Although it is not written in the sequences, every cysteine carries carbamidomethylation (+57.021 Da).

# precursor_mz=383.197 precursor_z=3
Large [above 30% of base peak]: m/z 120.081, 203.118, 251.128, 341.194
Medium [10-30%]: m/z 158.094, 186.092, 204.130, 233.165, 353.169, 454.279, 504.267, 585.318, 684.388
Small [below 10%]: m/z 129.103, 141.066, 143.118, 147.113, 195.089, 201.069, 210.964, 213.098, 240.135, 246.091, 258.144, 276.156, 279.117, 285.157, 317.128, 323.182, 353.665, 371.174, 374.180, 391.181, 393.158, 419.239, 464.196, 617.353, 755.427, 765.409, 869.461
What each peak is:
147.113: y1 +K
341.194: y3 +HG
454.279: y4 +L
585.318: y5 +M
684.388: y6 +V
755.427: y7 +A
869.461: y8 +N
279.117: b2 +FM
393.158: b3 +N
464.196: b4 +A
129.103: y1-H2O
323.182: y3-H2O
195.089: int HG
246.091: int MN
285.157: int NAV
317.128: int MNA
120.081: imm. F
Best candidate: FMNAVMLHGK
Probability correct: 0.99
Elemental formula: C51H82N14O12S2
Monoisotopic mass: 1146.5678 Da
Backbone bonds with an ion: 7 of 9
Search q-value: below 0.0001
Protein: Small ribosomal subunit protein uS7 (rpsG, Q57CQ4)
Protein's organism: Brucella abortus
Order taken from the database: F1-M2, H8-G9

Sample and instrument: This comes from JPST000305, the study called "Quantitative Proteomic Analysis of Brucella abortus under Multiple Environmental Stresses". Organism of origin: Brucella abortus. The sample: strain: 104-M; material: cells. Digest: trypsin. The spectra were recorded on Q Exactive.